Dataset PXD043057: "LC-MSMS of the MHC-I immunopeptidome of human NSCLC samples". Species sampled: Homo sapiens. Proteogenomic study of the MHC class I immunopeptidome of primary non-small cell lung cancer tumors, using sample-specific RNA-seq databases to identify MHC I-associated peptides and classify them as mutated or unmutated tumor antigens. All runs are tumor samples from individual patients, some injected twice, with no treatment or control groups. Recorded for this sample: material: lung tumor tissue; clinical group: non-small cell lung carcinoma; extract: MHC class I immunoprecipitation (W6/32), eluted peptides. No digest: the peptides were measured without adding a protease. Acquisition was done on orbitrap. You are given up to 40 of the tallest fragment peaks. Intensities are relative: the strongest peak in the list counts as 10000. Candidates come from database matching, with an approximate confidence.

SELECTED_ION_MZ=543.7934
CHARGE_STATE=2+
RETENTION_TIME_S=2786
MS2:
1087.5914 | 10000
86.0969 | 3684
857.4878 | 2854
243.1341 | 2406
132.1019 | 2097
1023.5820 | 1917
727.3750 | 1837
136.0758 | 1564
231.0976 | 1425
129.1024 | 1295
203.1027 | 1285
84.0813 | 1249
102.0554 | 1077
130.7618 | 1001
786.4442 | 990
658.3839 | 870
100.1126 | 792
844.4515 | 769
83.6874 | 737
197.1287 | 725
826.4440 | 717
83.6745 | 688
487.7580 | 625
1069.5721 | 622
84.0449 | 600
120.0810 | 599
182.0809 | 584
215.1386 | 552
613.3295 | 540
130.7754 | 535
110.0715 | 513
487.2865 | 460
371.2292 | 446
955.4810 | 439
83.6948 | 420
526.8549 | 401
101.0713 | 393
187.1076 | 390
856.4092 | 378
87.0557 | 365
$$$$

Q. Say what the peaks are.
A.
m/z 86.0969: immonium L/I
m/z 243.1341: y2-H2O
m/z 132.1019: y1
m/z 727.3750: b6
m/z 84.0813: immonium K-NH3
m/z 102.0554: immonium E
m/z 826.4440: b7
m/z 84.0449: immonium E-H2O
m/z 613.3295: b5
m/z 371.2292: b3
m/z 955.4810: b8
m/z 101.0713: immonium Q
m/z 87.0557: immonium N

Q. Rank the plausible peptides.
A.
1. KEINQNVEI, near certain, 98%